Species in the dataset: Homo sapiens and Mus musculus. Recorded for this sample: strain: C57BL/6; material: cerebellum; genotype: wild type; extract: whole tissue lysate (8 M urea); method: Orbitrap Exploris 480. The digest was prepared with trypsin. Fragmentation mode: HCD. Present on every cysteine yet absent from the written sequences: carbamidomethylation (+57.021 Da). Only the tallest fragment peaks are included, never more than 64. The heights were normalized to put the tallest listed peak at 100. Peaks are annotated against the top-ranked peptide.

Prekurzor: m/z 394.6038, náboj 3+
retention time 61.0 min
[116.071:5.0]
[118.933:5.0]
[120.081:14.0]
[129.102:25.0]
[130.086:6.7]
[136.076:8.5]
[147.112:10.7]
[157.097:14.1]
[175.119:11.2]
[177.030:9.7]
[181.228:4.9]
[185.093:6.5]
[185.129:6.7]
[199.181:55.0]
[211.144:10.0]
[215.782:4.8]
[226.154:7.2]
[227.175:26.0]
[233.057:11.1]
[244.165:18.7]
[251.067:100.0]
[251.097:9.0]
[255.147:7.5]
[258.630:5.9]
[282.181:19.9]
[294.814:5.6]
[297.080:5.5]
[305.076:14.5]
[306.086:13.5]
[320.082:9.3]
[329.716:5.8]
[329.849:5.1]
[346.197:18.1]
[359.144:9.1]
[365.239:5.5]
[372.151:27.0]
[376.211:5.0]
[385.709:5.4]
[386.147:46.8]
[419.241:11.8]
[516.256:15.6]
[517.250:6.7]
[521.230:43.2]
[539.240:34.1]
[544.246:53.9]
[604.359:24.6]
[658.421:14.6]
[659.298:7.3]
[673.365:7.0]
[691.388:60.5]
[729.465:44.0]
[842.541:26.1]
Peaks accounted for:
m/z 147.112: y1
m/z 658.421: y5
m/z 329.716: y5²⁺
m/z 729.465: y6
m/z 365.239: y6²⁺
m/z 842.541: y7
m/z 227.175: b2
m/z 129.102: y1-H2O
m/z 130.086: y1-NH3
m/z 199.181: a2
Sequence: LLILALERLK
Chance of being right: 0.99
Not ruled out: -
Precursor mass error: -1.0 ppm | Neutral mass: 1180.790 Da